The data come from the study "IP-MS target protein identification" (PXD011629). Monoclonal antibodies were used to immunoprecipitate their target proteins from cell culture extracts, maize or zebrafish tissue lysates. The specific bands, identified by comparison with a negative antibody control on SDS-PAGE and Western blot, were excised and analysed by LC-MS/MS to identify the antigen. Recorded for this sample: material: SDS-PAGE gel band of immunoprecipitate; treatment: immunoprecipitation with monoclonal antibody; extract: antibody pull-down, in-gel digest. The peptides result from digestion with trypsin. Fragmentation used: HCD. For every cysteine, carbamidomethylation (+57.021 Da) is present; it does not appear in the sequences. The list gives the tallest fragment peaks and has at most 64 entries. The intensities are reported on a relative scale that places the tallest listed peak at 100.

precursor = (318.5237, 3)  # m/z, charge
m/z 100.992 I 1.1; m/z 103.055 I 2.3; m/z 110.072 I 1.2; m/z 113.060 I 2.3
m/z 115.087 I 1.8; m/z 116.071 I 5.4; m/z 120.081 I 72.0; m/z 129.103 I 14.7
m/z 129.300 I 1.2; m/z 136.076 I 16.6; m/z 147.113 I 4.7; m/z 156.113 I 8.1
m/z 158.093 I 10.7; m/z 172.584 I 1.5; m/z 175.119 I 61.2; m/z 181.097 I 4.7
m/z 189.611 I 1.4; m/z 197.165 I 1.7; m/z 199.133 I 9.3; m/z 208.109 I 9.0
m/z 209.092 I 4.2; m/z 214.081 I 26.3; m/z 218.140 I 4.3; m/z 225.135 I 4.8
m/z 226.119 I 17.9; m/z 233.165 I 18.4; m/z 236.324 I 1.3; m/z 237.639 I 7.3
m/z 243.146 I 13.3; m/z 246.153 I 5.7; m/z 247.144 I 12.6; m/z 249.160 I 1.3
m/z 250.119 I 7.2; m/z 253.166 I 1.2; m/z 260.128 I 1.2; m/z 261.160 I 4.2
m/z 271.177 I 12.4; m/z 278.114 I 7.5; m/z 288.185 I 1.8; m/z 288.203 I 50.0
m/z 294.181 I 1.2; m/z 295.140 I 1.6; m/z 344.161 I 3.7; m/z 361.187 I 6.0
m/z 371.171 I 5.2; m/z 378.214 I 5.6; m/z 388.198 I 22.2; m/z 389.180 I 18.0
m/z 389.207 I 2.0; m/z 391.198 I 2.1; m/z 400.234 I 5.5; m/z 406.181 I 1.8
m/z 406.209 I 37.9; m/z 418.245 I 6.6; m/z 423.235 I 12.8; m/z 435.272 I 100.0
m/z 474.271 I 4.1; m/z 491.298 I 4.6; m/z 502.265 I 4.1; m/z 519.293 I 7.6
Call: KNYIFLR
Estimated probability: 98%
Other possibilities: nothing close
Modified residues: none; Chemical formula: C46H72N12O10; Calculated mass: 952.5494 Da; Error: -0.2 ppm; Share of listed intensity explained: 74%; Bond coverage: 5 of 6; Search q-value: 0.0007
Identified fragments: 175.12 y1 +R | 288.20 y2 +L | 435.27 y3 +F | 218.14 y3++ | 243.15 b2 +KN | 406.21 b3 +Y | 519.29 b4 +I | 158.09 y1-NH3 | 271.18 y2-NH3 | 418.25 y3-NH3 | 225.14 b2-H2O | 226.12 b2-NH3 | 388.20 b3-H2O | 389.18 b3-NH3 | 502.27 b4-NH3 | 378.21 a3 | 491.30 a4 | 233.17 int(IF-CO) | 250.12 int(NY-CO) | 261.16 int(IF) | 278.11 int(NY) | 391.20 int(NYI) | 120.08 imm F | 136.08 imm Y